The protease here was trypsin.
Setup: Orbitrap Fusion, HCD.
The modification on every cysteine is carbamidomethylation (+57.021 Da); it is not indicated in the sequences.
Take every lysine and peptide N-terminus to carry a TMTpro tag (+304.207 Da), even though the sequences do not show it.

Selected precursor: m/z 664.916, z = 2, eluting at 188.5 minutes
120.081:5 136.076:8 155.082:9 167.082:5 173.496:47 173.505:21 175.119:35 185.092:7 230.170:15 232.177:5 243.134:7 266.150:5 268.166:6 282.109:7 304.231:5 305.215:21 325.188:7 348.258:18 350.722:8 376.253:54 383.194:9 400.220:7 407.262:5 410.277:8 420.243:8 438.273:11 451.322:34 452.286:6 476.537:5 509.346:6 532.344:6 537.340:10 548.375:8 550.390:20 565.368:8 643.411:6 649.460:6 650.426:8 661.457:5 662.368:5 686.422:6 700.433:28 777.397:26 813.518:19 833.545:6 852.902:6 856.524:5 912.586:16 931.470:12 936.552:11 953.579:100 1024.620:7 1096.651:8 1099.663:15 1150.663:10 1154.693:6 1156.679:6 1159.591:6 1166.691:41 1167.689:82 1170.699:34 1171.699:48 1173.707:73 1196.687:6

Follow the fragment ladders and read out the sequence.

Precursor at m/z 664.916 and 2+, hence neutral mass 1327.817 Da.

The y series goes from the C-terminus, and its starting value is water plus a proton (19.018):
y1 175.119: +156.101 = R
y ion 686.422: +511.303 = an unresolved gap
y ion 856.524: +170.102 = a gap (could be A + V, or G + L/I, in either order)
y ion 953.579: +97.055 = P
End of the y ladder to MH+: 375.25 = A with the terminal +304.21

b ions: N-terminus first, starting mass one proton (1.007):
b1 376.253: +375.246 = A with the terminal +304.21
b ion 643.411: +267.158 = an unresolved gap
b ion 700.433: +57.022 = G
b ion 813.518: +113.085 = L/I
b ion 912.586: +99.068 = V
Gap between the last b ion and the whole peptide (MH+, less water): 398.23 = an unresolved gap

Joining the ladders at b 912.586 and y 175.119: 242.13 = a gap (could be E + L/I, in either order)

From these steps alone: AP<170.102>GLV<242.13>R. I and L are not distinguished.

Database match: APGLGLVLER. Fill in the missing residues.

- GL: calculated 170.106, observed 170.102
- LE: calculated 242.127, observed 242.13
Peptide mass: 1327.815 Da (calculated).

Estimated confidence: very high
Fragment assignments: {"y1": 175.119, "internal-PGL": 268.166, "whole tag": 305.215, "internal-PGLG": 325.188, "a1": 348.258, "b1": 376.253, "y3-NH3": 400.220, "internal-PGLGL": 438.273, "internal-PGLGLV": 537.340, "b4": 643.411, "y6": 686.422, "b5": 700.433, "b6": 813.518, "y8": 856.524, "b7": 912.586, "y9-NH3": 936.552, "y9": 953.579}